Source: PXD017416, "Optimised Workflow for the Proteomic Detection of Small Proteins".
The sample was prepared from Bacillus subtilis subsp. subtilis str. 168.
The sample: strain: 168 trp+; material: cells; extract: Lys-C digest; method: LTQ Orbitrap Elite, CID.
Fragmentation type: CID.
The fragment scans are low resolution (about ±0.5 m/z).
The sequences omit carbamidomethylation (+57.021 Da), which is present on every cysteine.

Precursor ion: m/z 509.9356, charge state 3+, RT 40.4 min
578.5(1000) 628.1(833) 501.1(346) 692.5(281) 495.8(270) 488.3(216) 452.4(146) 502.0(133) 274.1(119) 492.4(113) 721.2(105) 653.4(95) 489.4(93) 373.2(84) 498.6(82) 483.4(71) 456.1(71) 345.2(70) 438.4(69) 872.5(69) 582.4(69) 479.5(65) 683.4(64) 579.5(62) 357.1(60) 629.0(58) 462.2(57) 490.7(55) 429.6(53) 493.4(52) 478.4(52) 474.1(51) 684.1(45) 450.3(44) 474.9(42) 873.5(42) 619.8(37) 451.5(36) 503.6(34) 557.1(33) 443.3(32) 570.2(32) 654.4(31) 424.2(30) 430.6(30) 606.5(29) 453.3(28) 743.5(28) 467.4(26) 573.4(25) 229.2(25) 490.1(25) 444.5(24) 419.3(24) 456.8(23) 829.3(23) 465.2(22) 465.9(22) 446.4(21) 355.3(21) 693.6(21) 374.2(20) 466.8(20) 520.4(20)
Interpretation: SGEVFRAQAYK(+43.01)TK
ID confidence: medium, 70%
Competing matches: SGEVFRAQAYKTK(+43.01) (very low, 20%); other (very low, 10%)
Same sequence; the site is what is uncertain.
Observed mass: 1526.785 Da
Fragment assignments under the best match: b3+ (274.1), b4+ (373.2), y3+ (419.3), a5+ (492.4), y8-H2O++ (495.8), b5+ (520.4), y9++ (578.5), y4+ (582.4), y10++ (628.1), y5+ (653.4), y5+ iso1 (654.4), y11++ (692.5), y12++ (721.2)